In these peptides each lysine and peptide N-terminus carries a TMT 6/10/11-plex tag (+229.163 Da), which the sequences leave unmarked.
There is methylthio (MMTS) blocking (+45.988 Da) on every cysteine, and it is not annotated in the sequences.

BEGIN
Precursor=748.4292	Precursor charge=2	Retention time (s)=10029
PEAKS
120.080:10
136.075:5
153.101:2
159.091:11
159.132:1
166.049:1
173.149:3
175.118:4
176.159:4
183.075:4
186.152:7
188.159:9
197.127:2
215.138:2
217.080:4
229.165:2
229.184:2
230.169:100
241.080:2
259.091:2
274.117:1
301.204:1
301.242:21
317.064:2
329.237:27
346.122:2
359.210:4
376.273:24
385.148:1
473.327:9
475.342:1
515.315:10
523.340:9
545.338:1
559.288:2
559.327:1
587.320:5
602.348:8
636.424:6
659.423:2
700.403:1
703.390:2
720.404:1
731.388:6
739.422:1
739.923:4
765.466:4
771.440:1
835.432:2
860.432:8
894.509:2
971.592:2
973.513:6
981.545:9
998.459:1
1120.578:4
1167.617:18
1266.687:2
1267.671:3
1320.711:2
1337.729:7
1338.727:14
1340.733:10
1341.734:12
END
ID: VWSEELFK (near certain, 99%)
Chemical formula: C66[13C]8H112N12[15N]2O18
Error: -3.3 ppm
Backbone bonds with an ion: 7 of 7
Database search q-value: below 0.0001
Order taken from the database: none
Identified fragments: 230.169 whole tag; 329.237 b1; 376.273 y1; 301.242 a1; 1167.617 y7; 159.091 imm W; 120.080 imm F; 515.315 b2; 523.340 y2; 981.545 y6; 860.432 b5; 602.348 b3; 731.388 b4; 973.513 b6; 636.424 y3; 765.466 y4; 1120.578 b7; 217.080 int(SE); 894.509 y5; 346.122 int(SEE); 241.080 int(EE-18); 703.390 a4; 259.091 int(EE); 739.422 prec-18(2+); 274.117 int(WS)

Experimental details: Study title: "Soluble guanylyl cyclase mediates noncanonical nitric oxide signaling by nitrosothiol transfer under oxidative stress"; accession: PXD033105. Species in the dataset: Mus musculus and Rattus norvegicus. Proteins were cut into peptides with trypsin. Instrument of acquisition: Q Exactive HF.